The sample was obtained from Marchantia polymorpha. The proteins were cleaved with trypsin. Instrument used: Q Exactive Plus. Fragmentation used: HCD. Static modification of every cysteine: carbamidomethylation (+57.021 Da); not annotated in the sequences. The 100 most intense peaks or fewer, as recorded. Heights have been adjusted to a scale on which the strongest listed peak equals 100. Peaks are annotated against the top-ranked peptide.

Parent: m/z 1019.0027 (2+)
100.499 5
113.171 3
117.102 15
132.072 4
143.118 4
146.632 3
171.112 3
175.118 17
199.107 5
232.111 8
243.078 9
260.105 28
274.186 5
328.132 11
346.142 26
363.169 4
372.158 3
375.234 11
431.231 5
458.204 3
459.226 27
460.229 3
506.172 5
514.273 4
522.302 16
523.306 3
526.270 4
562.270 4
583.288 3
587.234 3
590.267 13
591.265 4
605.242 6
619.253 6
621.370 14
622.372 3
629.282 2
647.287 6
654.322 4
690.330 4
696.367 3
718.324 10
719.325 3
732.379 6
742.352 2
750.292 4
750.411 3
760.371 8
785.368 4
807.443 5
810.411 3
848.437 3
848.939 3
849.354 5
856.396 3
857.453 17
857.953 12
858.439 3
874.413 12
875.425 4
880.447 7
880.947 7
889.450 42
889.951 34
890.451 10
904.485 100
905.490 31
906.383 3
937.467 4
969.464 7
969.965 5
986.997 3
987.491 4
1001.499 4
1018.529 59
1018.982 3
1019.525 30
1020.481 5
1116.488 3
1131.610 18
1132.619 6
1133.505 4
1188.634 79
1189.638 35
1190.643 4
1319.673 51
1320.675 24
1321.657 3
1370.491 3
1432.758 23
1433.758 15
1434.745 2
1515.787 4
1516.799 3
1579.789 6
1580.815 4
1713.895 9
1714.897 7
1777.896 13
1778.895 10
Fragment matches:
m/z 175.118: y1 +R
m/z 274.186: y2 +V
m/z 375.234: y3 +T
m/z 522.302: y4 +F
m/z 621.370: y5 +V
m/z 750.411: y6 +E
m/z 904.485: y8 +PG
m/z 1131.610: y10 +LN
m/z 1188.634: y11 +G
m/z 1319.673: y12 +M
m/z 1432.758: y13 +L
m/z 1579.789: y14 +M[Oxidation]
m/z 1777.896: y16 +PT
m/z 889.450: y16^2+
m/z 969.464: y17^2+ +C
m/z 260.105: b2 +VC
m/z 458.204: b4 +PT
m/z 605.242: b5 +M[Oxidation]
m/z 718.324: b6 +L
m/z 906.383: b8 +MG
m/z 1133.505: b10 +LN
m/z 1001.499: y9-17
m/z 1515.787: y14-64
m/z 1713.895: y16-64
m/z 857.453: y16-64^2+
m/z 880.447: y16-18^2+
m/z 937.467: y17-64^2+
m/z 587.234: b5-18
m/z 654.322: b6-64
m/z 785.368: b7-64
m/z 1116.488: b10-17
m/z 232.111: a2
m/z 690.330: a6
m/z 986.997: parent-64^2+
m/z 143.118: int GL-28
m/z 171.112: int GL
m/z 199.107: int PT
m/z 328.132: int PTM[Oxidation]-18
m/z 346.142: int PTM[Oxidation]
m/z 459.226: int PTM[Oxidation]L
m/z 506.172: int CPTM[Oxidation]
m/z 590.267: int PTM[Oxidation]LM
m/z 647.287: int PTM[Oxidation]LMG
m/z 460.229: int PTM[Oxidation]L iso1
m/z 523.306: y4 iso1
m/z 622.372: y5 iso1
m/z 719.325: b6 iso1
m/z 857.953: y16-64^2+ iso1
m/z 880.947: y16-18^2+ iso1
m/z 889.951: y16^2+ iso1
m/z 890.451: y16^2+ iso2
m/z 905.490: y8 iso1
m/z 969.965: y17^2+ iso1
m/z 987.491: parent-64^2+ iso1
m/z 1132.619: y10 iso1
m/z 1189.638: y11 iso1
m/z 1190.643: y11 iso2
m/z 1320.675: y12 iso1
m/z 1433.758: y13 iso1
m/z 1516.799: y14-64 iso1
m/z 1714.897: y16-64 iso1
m/z 1778.895: y16 iso1
Top hit: VCPTM[Oxidation]LMGLNPGEVFTVR
Match probability: 99%
Other contenders: none in contention
Elemental formula: C88H145N23O26S3
Calculated mass: 2035.9893 Da
Precursor mass error: +0.7 ppm
Source protein: carbonic anhydrase (AXG93_1865s1160, A0A176WG83)
Position in protein: 189-206
Protein's organism: Marchantia polymorpha
Order taken from the database: P3-T4, L9-N10, P11-G12